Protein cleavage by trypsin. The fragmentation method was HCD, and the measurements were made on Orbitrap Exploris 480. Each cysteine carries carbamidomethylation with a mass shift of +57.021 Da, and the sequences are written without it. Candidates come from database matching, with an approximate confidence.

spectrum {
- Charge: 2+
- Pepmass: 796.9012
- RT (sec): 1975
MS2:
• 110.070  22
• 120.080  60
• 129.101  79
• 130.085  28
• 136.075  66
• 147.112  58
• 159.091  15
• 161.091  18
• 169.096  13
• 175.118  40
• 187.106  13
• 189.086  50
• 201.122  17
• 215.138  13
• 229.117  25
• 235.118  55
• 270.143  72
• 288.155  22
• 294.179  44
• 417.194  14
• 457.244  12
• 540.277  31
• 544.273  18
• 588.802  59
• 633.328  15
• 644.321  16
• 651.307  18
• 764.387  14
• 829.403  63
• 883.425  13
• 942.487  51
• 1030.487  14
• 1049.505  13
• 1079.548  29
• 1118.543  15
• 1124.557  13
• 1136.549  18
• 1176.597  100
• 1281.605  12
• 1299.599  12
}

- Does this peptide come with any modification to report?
  Nope.

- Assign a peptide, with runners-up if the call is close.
  TSVEPHIGEVSYFK, 99%

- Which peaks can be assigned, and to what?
  y1: 147.112
y2: 294.179
y3: 457.244
y4: 544.273
y7: 829.403
y8: 942.487
y9: 1079.548
y9(2+): 540.277
y10: 1176.597
y10(2+): 588.802
b2: 189.086
b3: 288.155
b4: 417.194
b6: 651.307
b7: 764.387
b11: 1136.549
y1-18: 129.101
y1-17: 130.085
y11-18(2+): 644.321
b3-18: 270.143
b11-18: 1118.543
b12-18: 1281.605
a2: 161.091
int. SV-18: 169.096
int. SV: 187.106
int. VE-28: 201.122
int. VE: 229.117
int. PH: 235.118
int. PHIGEV: 633.328
immonium H: 110.070
immonium F: 120.080
immonium Y: 136.075

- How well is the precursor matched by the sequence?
  Against the calculated m/z of 796.9014, the error is -0.2 ppm.